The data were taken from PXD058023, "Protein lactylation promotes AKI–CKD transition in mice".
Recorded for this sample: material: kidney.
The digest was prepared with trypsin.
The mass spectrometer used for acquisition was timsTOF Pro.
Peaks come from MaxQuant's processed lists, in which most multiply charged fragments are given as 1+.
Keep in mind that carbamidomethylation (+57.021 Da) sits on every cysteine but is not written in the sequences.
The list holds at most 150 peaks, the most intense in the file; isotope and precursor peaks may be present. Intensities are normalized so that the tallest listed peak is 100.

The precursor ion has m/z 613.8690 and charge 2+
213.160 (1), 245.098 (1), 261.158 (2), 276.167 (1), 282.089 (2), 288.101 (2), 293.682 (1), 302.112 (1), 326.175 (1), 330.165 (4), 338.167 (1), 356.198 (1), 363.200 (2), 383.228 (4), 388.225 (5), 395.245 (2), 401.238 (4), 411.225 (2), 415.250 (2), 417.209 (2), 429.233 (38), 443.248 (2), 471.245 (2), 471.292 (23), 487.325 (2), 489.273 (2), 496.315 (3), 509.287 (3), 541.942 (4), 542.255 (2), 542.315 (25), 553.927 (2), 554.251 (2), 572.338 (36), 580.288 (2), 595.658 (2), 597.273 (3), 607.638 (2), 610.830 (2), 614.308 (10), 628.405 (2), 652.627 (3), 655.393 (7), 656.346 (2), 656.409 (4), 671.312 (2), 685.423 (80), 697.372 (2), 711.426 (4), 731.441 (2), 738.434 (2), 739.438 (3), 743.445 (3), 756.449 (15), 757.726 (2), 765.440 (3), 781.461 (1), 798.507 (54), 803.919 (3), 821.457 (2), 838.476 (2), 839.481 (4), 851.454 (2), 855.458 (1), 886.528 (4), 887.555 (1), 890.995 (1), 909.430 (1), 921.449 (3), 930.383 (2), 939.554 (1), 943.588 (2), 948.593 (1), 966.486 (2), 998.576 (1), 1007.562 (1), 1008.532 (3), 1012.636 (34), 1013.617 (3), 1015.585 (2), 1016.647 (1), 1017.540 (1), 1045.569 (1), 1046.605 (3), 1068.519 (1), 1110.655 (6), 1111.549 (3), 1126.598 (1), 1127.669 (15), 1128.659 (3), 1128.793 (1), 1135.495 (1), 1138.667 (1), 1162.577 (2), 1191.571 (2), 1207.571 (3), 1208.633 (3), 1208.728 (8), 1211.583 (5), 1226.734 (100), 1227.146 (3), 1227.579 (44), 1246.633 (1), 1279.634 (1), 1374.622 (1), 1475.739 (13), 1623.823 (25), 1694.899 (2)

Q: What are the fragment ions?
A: 261.158 (y2 +NK), 471.292 (y4 +PL), 572.338 (y5 +T), 685.423 (y6 +I), 798.507 (y7 +I), 1012.636 (y8 +K(hib)), 1127.669 (y9 +D), 429.233 (b3 +VDK(hib)), 542.315 (b4 +I), 756.449 (b6 +IT), 411.225 (b3-18), 738.434 (b6-18), 401.238 (a3), 1226.734 (prec), 330.165 (int. DK(hib)), 443.248 (int. DK(hib)I)

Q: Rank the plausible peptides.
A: VDK(hib)IITPLNK (prob. 90%)

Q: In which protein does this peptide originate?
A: Nuclear pore complex protein Nup155 (Nup155, Q99P88), residues 469 to 478.

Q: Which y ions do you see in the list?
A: y2, y4, y5, y6, y7, y8 and y9.

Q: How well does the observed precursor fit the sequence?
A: Theoretical m/z = 613.8714, thus error = -3.9 ppm.